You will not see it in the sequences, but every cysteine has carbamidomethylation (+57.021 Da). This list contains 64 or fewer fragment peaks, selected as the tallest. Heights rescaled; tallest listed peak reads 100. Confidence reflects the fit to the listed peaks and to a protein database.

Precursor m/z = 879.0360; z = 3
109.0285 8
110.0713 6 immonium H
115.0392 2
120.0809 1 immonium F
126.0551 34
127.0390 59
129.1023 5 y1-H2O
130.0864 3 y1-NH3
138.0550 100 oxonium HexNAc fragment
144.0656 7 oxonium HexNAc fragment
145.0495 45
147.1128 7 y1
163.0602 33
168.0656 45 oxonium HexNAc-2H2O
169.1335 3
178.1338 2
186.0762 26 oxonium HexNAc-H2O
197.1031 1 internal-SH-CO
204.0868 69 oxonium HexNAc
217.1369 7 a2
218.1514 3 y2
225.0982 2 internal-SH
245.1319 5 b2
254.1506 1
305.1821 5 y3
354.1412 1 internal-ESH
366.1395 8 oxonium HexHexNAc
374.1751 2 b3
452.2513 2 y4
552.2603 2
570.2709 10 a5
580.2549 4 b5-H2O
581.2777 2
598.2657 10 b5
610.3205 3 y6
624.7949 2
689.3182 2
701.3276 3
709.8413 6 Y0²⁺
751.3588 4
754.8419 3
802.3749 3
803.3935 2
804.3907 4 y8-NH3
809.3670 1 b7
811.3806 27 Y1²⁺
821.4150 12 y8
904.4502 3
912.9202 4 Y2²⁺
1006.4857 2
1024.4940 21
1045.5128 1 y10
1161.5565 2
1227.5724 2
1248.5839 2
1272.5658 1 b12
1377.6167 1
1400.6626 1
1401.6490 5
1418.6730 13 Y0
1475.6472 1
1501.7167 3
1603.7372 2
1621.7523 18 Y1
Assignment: IMESHPN[+1216.4229]GTFSAK, probability 90%
PTMs: an N-glycan of composition HexNAc2Hex5 on N7
Protein: Immunoglobulin heavy constant mu (Ighm, P01872)
Residues: 274-286

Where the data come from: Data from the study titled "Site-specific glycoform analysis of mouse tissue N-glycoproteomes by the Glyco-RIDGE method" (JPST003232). Sample source (organism): Mus musculus. Recorded for this sample: material: spleen. The proteins had been digested by trypsin. These spectra were measured on LTQ Orbitrap Velos.